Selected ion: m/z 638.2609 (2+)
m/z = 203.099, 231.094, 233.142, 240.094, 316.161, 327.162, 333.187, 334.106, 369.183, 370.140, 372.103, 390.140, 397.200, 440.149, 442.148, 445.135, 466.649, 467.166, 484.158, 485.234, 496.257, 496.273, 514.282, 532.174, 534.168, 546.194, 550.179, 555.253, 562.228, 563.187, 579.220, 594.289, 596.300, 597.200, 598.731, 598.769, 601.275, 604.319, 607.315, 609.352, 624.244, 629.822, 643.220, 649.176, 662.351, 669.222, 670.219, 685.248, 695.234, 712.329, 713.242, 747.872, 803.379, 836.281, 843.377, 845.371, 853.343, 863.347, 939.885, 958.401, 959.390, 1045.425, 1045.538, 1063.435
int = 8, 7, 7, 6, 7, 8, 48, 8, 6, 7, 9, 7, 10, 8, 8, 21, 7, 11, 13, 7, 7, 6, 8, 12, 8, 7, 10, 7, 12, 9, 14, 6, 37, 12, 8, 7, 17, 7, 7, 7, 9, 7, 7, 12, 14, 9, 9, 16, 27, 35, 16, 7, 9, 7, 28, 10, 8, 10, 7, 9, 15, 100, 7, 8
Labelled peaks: 333.187 (y2), 496.257 (y3), 712.329 (y5), 843.377 (y6), 958.401 (y7), 1045.425 (y8), 231.094 (b2), 316.161 (y2-NH3), 579.220 (y9-NH3++), 546.194 (b5-H2O), 203.099 (a2), 334.106 (internal-SDM)
Peptide call: TESDMDTYWK - 0.99
Calculated monoisotopic mass: 1274.5125 Da; Matched intensity: 34%; Backbone bonds with an ion: 6 of 9; Order taken from the database: T1-E2, D6-T7, W9-K10

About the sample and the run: For digestion, trypsin was used. Data acquired on timsTOF Pro.